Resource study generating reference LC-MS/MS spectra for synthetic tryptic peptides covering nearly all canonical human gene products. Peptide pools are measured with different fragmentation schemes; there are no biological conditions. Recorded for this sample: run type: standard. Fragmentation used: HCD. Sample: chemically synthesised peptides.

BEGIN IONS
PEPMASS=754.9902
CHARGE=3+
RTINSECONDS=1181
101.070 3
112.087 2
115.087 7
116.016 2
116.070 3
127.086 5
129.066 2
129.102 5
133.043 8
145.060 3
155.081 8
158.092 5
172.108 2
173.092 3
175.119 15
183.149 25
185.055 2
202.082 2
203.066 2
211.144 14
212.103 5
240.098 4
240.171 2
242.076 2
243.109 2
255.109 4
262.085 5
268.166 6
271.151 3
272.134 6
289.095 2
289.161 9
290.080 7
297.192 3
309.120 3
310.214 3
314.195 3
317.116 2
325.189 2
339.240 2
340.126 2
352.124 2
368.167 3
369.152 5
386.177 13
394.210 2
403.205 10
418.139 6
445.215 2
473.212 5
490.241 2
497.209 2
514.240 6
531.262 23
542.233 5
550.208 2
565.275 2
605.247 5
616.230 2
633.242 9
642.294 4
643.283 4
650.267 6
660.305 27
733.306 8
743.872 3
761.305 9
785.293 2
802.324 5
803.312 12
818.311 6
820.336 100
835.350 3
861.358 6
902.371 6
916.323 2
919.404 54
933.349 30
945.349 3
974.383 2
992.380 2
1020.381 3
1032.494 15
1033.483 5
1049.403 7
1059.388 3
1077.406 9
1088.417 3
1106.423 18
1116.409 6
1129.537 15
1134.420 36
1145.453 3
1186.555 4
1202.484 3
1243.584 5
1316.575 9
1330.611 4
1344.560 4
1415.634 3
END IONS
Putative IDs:
- GGRDSC(cam)QGDSGGPLVC(cam)EQNNR 99%
Mods: carbamidomethylation on C6 and carbamidomethylation on C16
Chemical formula: C85H139N33O36S2
Calculated mass: 2261.9502 Da
Precursor mass error: -0.6 ppm
Bond coverage: 18 of 20
Order taken from the database: G1-R3
Marked peaks: 175.119 is y(1); 289.161 is y(2); 403.205 is y(3); 531.262 is y(4); 660.305 is y(5); 820.336 is y(6); 919.404 is y(7); 1032.494 is y(8); 1129.537 is y(9); 565.275 is y(9)^2+; 1186.555 is y(10); 1243.584 is y(11); 1330.611 is y(12); 271.151 is b(3); 386.177 is b(4); 473.212 is b(5); 633.242 is b(6); 761.305 is b(7); 818.311 is b(8); 933.349 is b(9); 1020.381 is b(10); 1077.406 is b(11); 1134.420 is b(12); 1344.560 is b(14); 802.324 is b(16)^2+; 158.092 is y(1)-NH3; 272.134 is y(2)-NH3; 514.240 is y(4)-NH3; 642.294 is y(5)-H2O; 643.283 is y(5)-NH3; 803.312 is y(6)-NH3; 902.371 is y(7)-NH3; 368.167 is b(4)-H2O; 369.152 is b(4)-NH3; 916.323 is b(9)-NH3; 1059.388 is b(11)-H2O; 1116.409 is b(12)-H2O; 445.215 is a(5); 605.247 is a(6); 733.306 is a(7); 992.380 is a(10); 1049.403 is a(11); 1106.423 is a(12); 127.086 is int(GP-CO); 145.060 is int(SG); 155.081 is int(GP); 183.149 is int(PL-CO); 185.055 is int(DS-H2O); 202.082 is int(SGG); 203.066 is int(DS); 211.144 is int(PL); 212.103 is int(GGP); 243.109 is int(QN); 262.085 is int(C(cam)E-CO); 268.166 is int(GPL); 289.095 is int(C(cam)Q); 290.080 is int(C(cam)E); 310.214 is int(PLV); 325.189 is int(GGPL); 418.139 is int(C(cam)EQ); 101.070 is immonium Q; 112.087 is immonium R-NH3; 133.043 is immonium C(cam)